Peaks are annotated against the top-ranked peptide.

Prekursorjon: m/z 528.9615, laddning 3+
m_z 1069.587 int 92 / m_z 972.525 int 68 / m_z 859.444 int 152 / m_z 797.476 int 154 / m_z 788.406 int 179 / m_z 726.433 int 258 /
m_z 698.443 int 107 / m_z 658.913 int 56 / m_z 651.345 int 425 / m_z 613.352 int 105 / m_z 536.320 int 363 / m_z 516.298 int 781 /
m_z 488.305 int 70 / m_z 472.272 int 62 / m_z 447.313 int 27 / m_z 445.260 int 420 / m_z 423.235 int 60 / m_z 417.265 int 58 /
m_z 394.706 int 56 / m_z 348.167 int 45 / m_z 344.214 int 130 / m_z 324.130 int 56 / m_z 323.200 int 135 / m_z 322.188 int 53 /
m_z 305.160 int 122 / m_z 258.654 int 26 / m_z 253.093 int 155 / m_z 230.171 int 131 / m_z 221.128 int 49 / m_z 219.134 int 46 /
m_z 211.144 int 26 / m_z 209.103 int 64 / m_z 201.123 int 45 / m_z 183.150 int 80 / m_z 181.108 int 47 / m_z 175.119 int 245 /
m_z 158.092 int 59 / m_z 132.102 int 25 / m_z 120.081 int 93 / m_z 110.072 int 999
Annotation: 175.12 y1; 322.19 y2; 423.24 y3; 536.32 y4; 651.35 y5; 788.41 y6; 394.71 y6^2; 859.44 y7; 972.53 y8; 1069.59 y9; 344.21 b1; 445.26 b2; 516.30 b3; 613.35 b4; 726.43 b5; 797.48 b6; 158.09 y1-NH3; 305.16 y2-NH3; 417.27 a2; 488.31 a3; 698.44 a5; 181.11 internal AH-CO; 183.15 internal PL-CO; 209.10 internal AH; 211.14 internal PL; 253.09 internal HD; 324.13 internal AHD; 110.07 immonium H; 120.08 immonium F; 230.17 whole tag
Peptide call: (+229.16)-NTAPLAHDLTFR - 99%
PTMs: a TMT 6/10/11-plex tag on the N-terminus | Elemental formula: C68[13C]4H114N19[15N]O20 | Calculated monoisotopic mass: 1583.8623 Da | Share of listed intensity explained: 92% | Source protein: Serine/threonine-protein kinase MRCK beta (CDC42BPB, Q9Y5S2) | Residues: 956-967 | Protein's organism: Homo sapiens | Termini: one end was not made by the enzyme | Order taken from the database: none

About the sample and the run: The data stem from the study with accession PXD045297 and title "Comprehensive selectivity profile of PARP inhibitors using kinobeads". The sample was taken from Homo sapiens. The sample: material: lysate mix of HEK293, K-562, HepG2 cells and placenta; method: kinobeads pull-down, TMT labelled. The digest was prepared with trypsin.